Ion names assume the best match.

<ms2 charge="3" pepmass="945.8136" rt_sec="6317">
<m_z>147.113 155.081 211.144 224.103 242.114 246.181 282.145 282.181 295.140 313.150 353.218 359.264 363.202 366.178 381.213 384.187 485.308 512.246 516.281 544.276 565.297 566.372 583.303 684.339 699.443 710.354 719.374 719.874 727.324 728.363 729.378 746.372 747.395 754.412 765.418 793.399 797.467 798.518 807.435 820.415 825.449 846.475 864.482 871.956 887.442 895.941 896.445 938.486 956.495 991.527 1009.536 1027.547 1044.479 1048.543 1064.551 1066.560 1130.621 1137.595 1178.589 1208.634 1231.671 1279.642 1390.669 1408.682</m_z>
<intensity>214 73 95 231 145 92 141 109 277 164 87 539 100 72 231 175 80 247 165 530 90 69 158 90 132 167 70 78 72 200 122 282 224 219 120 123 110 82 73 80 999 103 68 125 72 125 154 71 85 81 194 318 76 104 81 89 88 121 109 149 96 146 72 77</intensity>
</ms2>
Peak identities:
- y1, 147.113
- PGS-H2O internal, 224.103
- PGS internal, 242.114
- y2, 246.181
- b3-H2O, 282.145
- PLA internal, 282.181
- APGS internal, 313.150
- y3, 359.264
- PPSV internal, 381.213
- PGSAA internal, 384.187
- PGSAAQ internal, 512.246
- PPSVY internal, 544.276
- b6-H2O, 565.297
- b6, 583.303
- b7-H2O, 728.363
- b7, 746.372
- y7-H2O, 747.395
- y7, 765.418
- y8-H2O, 846.475
- y8, 864.482
- y18-H2O++, 895.941
- y18-NH3++, 896.445
- b9-H2O, 938.486
- b9, 956.495
- b10-H2O, 1009.536
- b10, 1027.547
- y10-H2O, 1064.551
- y11-H2O, 1178.589
- y12-H2O, 1279.642
- y13-NH3, 1408.682
Peptide call: TTPPSVYPLAPGSAAQTNSMVTLGC(diox)LVK
Est. probability: 0.35
Measured neutral mass: 2834.419 Da

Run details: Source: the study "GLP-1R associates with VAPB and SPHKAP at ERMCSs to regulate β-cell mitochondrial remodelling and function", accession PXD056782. The sample was obtained from Rattus norvegicus. The study asks how the activated GLP-1 receptor in pancreatic beta cells links to mitochondrial remodelling. Anti-FLAG co-immunoprecipitates from rat INS-1 832/3 cells stably expressing SNAP/FLAG-tagged human GLP-1R were analysed by label-free LC-MS/MS to define receptor interactors under vehicle versus brief agonist stimulation. Anti-FLAG bead pull-down of SNAP/FLAG-hGLP-1R from INS-1 832/3 lysates; on-bead trypsin digestion in 1 M urea, C18 desalting; nano-LC on 75 cm C18 column, 90 min gradient; Q Exactive positive-mode DDA top-12 HCD. The sample: material: beta cell line (insulinoma cells); extract: anti-FLAG co-immunoprecipitate, on-bead tryptic digest. The digest was prepared with trypsin. Peptides were fragmented with HCD and the spectra were recorded on Q Exactive.